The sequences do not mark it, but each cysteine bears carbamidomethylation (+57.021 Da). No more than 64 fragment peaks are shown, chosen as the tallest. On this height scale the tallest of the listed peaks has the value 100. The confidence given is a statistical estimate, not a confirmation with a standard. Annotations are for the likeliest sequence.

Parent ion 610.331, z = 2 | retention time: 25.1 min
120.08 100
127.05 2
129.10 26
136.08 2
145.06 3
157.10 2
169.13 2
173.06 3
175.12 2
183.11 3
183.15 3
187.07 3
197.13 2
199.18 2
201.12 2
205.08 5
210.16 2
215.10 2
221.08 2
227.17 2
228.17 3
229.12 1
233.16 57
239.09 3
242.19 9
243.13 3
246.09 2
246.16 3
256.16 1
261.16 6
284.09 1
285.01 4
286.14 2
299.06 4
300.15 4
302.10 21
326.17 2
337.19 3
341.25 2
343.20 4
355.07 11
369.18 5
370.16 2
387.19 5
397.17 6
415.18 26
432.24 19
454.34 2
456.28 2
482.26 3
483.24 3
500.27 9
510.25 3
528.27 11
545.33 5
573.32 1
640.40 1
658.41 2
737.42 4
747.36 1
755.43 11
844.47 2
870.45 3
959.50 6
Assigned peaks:
120.08 → Imm-F
145.06 → internal N[+0.9840]G-28
173.06 → internal N[+0.9840]G
187.07 → y2-18
199.18 → internal LI-28
201.12 → internal LN[+0.9840]-28
205.08 → y2
215.10 → internal VD
227.17 → internal LI
228.17 → internal KV
229.12 → internal LN[+0.9840]
233.16 → a2
242.19 → internal IK
243.13 → internal EL
261.16 → b2
284.09 → internal N[+0.9840]GE-18
286.14 → y3-18
300.15 → internal GEL
302.10 → internal N[+0.9840]GE
341.25 → internal IKV
343.20 → internal KVD
415.18 → internal LN[+0.9840]GE
432.24 → y4
454.34 → internal LIKV
456.28 → internal IKVD
545.33 → y5
640.40 → y6-18
658.41 → y6
844.47 → y8
959.50 → y9
Candidates:
#1 FLN[+0.9840]GELIKVDA (fairly confident)
Elemental formula: C56H90N12O18; Calculated monoisotopic mass: 1218.6496 Da; Bonds covered: 6 of 10; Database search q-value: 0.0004; Precursor neutral mass: 1218.647 Da; Residues whose order the peaks leave open: F1-L2, G4-E5, K8-V9, D10-A11

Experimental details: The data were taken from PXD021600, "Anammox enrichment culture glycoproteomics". The study's record names Candidatus Kuenenia stuttgartensis and Candidatus Brocadia sapporoensis. Sample details: material: enrichment culture biomass. The peptides come from proteins digested with trypsin. Peptides were fragmented with HCD and the spectra were recorded on Q Exactive.